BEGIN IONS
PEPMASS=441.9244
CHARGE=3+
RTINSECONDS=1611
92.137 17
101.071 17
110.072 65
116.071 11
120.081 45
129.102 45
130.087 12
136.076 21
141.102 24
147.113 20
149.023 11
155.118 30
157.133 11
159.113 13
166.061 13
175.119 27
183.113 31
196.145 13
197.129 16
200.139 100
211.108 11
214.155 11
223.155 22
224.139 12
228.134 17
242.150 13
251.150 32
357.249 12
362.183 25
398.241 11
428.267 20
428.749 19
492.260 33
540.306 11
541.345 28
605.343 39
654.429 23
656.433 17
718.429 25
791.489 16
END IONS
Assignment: NLQIHIIAM[Oxidation]VR - 99%
Modified residues: oxidation on M9; Intensity explained: 44%; Bond coverage: 5 of 10; Measured neutral mass: 1322.751 Da
Annotated peaks: 101.071 -> imm Q; 110.072 -> imm H; 175.119 -> y(1); 200.139 -> a(2); 211.108 -> b(2)-17; 228.134 -> b(2); 492.260 -> y(4); 540.306 -> y(9)-17^2; 541.345 -> y(5)-64; 605.343 -> y(5); 654.429 -> y(6)-64; 718.429 -> y(6); 791.489 -> y(7)-64

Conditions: Species: Roseburia intestinalis L1-82. Sample details: strain: L1-82; genome: PRJNA30005; medium: YCFA with 0.5% acetylated galactoglucomannan; time: mid-exponential phase. enzyme=trypsin. The instrument was Q Exactive, and the fragmentation method was HCD.